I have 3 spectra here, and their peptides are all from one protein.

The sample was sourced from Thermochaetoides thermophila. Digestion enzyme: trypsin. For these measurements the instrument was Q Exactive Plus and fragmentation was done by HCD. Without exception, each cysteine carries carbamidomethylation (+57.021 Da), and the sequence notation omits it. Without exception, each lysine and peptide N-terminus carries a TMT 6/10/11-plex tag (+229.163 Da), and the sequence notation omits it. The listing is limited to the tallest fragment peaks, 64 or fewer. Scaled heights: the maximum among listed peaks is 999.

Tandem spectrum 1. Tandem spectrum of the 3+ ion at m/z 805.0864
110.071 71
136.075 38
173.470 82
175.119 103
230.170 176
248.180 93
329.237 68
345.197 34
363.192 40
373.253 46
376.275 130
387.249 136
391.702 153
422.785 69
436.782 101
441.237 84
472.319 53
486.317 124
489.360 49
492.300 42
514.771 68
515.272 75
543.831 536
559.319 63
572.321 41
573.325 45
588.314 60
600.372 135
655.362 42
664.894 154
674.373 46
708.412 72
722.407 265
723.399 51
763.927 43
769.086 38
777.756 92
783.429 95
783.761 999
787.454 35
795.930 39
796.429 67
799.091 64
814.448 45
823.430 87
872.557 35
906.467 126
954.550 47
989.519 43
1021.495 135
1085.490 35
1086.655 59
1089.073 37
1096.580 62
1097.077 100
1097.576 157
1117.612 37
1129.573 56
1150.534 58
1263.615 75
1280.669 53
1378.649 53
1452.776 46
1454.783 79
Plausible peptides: {"KGEVVDLEDM(+15.99)TYGEVVR": 0.90}
Annotated peaks: [(175.12, "y1"), (373.25, "y3"), (559.32, "y5"), (823.43, "y7"), (1085.49, "y9"), (387.25, "b3^2"), (872.56, "b4"), (436.78, "b4^2"), (486.32, "b5^2"), (1086.66, "b6"), (543.83, "b6^2"), (600.37, "b7^2"), (664.89, "b8^2"), (722.41, "b9^2"), (795.93, "b10^2"), (906.47, "y8-64"), (1021.50, "y9-64"), (1150.53, "y10-64"), (1263.62, "y11-64"), (1378.65, "y12-64"), (783.76, "prec-64^3"), (799.09, "prec-18^3"), (136.08, "imm Y"), (230.17, "cleaved tag"), (796.43, "b10^2 M+1")]

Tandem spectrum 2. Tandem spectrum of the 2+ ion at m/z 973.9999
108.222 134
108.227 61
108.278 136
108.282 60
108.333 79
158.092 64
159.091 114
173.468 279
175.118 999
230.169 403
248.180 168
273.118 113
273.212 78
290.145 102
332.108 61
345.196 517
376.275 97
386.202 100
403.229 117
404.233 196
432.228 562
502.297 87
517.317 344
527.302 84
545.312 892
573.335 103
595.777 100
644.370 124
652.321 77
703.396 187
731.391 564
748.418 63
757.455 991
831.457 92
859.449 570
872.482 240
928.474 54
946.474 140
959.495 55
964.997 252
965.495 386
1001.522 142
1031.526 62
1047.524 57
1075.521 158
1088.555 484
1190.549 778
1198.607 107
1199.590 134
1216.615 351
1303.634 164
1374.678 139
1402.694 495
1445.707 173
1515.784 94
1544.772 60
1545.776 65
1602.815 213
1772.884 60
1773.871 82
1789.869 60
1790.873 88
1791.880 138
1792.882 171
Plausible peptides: {"DSLWQSEDLAAVIDR": 0.99}
Annotated peaks: [(175.12, "y1"), (290.15, "y2"), (403.23, "y3"), (502.30, "y4"), (573.34, "y5"), (644.37, "y6"), (757.46, "y7"), (872.48, "y8"), (1001.52, "y9"), (1088.56, "y10"), (1216.62, "y11"), (1402.69, "y12"), (1515.78, "y13"), (1602.82, "y14"), (345.20, "b1"), (432.23, "b2"), (545.31, "b3"), (731.39, "b4"), (859.45, "b5"), (946.47, "b6"), (1075.52, "b7"), (1190.55, "b8"), (1303.63, "b9"), (1374.68, "b10"), (1445.71, "b11"), (1544.77, "b12"), (1772.88, "b14"), (158.09, "y1-17"), (273.12, "y2-17"), (386.20, "y3-17"), (1198.61, "y11-18"), (1199.59, "y11-17"), (527.30, "b3-18"), (928.47, "b6-18"), (404.23, "a2"), (517.32, "a3"), (703.40, "a4"), (831.46, "a5"), (1047.52, "a7"), (965.00, "prec-18^2"), (965.50, "prec-17^2"), (332.11, "internal-SED"), (159.09, "imm W"), (230.17, "cleaved tag"), (1545.78, "b12 M+1")]

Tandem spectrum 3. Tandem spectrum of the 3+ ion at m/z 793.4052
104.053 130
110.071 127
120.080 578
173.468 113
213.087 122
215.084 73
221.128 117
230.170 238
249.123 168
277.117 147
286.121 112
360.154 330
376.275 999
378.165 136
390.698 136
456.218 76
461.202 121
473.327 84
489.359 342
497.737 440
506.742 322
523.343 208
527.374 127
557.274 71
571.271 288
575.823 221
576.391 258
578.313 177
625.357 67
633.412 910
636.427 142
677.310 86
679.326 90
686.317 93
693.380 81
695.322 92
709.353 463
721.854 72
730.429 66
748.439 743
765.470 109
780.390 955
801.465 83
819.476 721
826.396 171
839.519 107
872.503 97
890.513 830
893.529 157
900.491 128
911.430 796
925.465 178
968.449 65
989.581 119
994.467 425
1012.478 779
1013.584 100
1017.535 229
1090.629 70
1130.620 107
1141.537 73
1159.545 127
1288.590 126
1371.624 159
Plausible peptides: {"ANYMAMTFETVAADGSIK": 0.99}
Annotated peaks: [(376.28, "y1"), (489.36, "y2"), (576.39, "y3"), (633.41, "y4"), (748.44, "y5"), (819.48, "y6"), (890.51, "y7"), (989.58, "y8"), (1090.63, "y9"), (578.31, "b3"), (709.35, "b4"), (780.39, "b5"), (911.43, "b6"), (1012.48, "b7"), (1159.55, "b8"), (1288.59, "b9"), (730.43, "y5-18"), (801.47, "y6-18"), (872.50, "y7-18"), (994.47, "b7-18"), (1141.54, "b8-18"), (1371.62, "b10-18"), (221.13, "internal-TF-28"), (249.12, "internal-TF"), (277.12, "internal-FE"), (360.15, "internal-TFE-18"), (378.17, "internal-TFE"), (104.05, "imm M"), (120.08, "imm F"), (230.17, "cleaved tag")]
Likely co-fragmented peptide: ASVAAVGDLHVLPFAEDLGLR (3+, m/z 793.78): b8 900.49, b9 1013.58, y9 1017.54, y10 1130.62

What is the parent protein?
Fatty acid synthase subunit beta (CTHT_0037750, G0S867, Chaetomium thermophilum).